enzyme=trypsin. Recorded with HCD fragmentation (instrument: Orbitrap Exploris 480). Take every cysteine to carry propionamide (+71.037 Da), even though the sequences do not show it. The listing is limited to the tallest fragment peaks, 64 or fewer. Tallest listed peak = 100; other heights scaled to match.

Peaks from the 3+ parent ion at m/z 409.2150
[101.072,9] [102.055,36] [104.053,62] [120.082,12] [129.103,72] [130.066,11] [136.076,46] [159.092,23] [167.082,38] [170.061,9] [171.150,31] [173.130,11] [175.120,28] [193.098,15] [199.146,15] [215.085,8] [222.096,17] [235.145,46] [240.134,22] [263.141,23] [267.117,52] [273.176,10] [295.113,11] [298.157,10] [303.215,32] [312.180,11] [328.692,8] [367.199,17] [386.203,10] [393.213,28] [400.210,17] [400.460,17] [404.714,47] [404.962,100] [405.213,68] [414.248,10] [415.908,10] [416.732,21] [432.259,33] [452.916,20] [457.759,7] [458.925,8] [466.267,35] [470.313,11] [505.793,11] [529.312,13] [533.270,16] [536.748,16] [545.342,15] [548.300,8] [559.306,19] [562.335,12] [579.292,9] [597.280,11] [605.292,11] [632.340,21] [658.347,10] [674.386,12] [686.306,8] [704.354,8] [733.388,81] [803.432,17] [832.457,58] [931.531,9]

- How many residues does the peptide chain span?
  A total of 10 residues.

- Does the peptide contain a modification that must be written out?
  No, nothing to report.

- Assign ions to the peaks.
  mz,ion
533.270,y4
632.340,y5
733.388,y6
367.199,y6²⁺
832.457,y7
416.732,y7²⁺
931.531,y8
466.267,y8²⁺
295.113,b2
129.103,y1-H2O
457.759,y8-NH3²⁺
267.117,a2
104.053,Imm-M
136.076,Imm-Y

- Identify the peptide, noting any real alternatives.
  MYVVTVDRDK (0.99)

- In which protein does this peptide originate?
  Ferredoxin (GFC01_10400, A0A6N7ISX8, Desulfofundulus thermobenzoicus), residues 1 to 10.

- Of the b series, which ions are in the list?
  b2.